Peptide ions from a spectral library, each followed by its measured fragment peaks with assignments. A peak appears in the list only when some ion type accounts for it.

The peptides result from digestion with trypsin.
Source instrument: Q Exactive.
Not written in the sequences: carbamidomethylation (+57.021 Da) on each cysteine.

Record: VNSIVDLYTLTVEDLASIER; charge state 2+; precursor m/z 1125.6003
175.119 9 y1
202.083 3 int(NS)
214.119 9 b2
283.140 21 b3-H2O
301.151 14 b3
315.167 4 int(NSI)
328.186 5 int(IVD)
396.225 12 b4-H2O
397.208 3 b4-NH3
414.234 9 b4
504.279 5 y4
575.318 10 y5
688.400 31 y6
803.425 17 y7
914.452 3 y8-H2O
932.474 30 y8
988.500 5 b9-NH3
1031.530 25 y9
1114.587 6 y10-H2O
1132.585 62 y10
1245.661 35 y11
1346.714 83 y12
1509.773 100 y13
1622.867 25 y14
1737.888 55 y15
1836.966 29 y16
Confidence: 99%

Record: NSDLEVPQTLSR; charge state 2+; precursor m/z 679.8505
101.072 2 Imm-Q
173.128 3 int(LS-CO)
174.087 5 a2
175.119 4 y1
184.072 3 b2-H2O
185.056 4 b2-NH3
201.123 3 int(LS)
202.082 18 b2
226.119 2 int(PQ)
229.118 3 int(DL)
243.134 4 int(LE)
299.099 4 b3-H2O
300.083 3 b3-NH3
317.109 16 b3
327.167 2 int(PQT)
351.201 2 y6 2+
358.161 2 int(DLE)
430.193 6 b4
445.194 2 int(SDLE)
476.283 2 y4
559.236 5 b5
683.384 2 y6-H2O
684.372 4 y6-NH3
701.395 100 y6
800.462 35 y7
911.494 4 y8-H2O
929.506 37 y8
1042.590 16 y9
1157.615 15 y10
Confidence: 99%

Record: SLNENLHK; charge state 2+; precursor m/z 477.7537
84.081 12 Imm-K-NH3
86.097 24 Imm-L/I
87.056 8 Imm-N
110.071 30 Imm-H
130.086 7 y1-NH3
147.113 9 y1
173.129 100 a2
201.124 9 b2
266.161 9 y2-H2O
284.171 13 y2
358.136 7 int(NEN)
511.298 4 y4
640.341 7 y5
737.360 11 y6-NH3
754.383 30 y6
790.391 27 b7-H2O
Confidence: 99%

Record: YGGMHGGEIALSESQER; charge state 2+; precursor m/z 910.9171
175.119 8 y1
518.219 19 a5
519.254 6 y4
546.217 10 b5
660.257 4 b7
735.326 12 y6
789.299 11 b8
800.874 4 y15 2+
848.415 13 y7
919.448 17 y8
973.420 5 b10
1032.536 14 y9
1161.583 9 y10
1218.599 32 y11
1257.602 4 y12-H2O
1275.618 100 y12
1412.679 43 y13
1820.825 70 precursor
Confidence: 99%

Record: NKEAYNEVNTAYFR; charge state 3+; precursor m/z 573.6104
136.076 18 Imm-Y
158.093 5 y1-NH3
175.119 9 y1
216.098 6 int(NT)
226.083 4 int(NE-H2O)
226.119 4 b2-NH3
243.145 4 b2
244.093 4 int(NE)
287.135 4 int(NTA)
305.161 5 y2-NH3
322.188 6 y2
372.188 4 b3
407.157 3 int(YNE)
443.226 5 b4
468.224 5 y3-NH3
485.251 22 y3
556.287 23 y4
606.289 11 b5
657.335 27 y5
703.304 5 b6-NH3
720.332 9 b6
753.369 14 y6-H2O
754.355 24 y6-NH3
771.380 100 y6
832.350 8 b7-NH3
849.376 17 b7
853.426 7 y7-NH3
870.448 15 y7
Confidence: 99%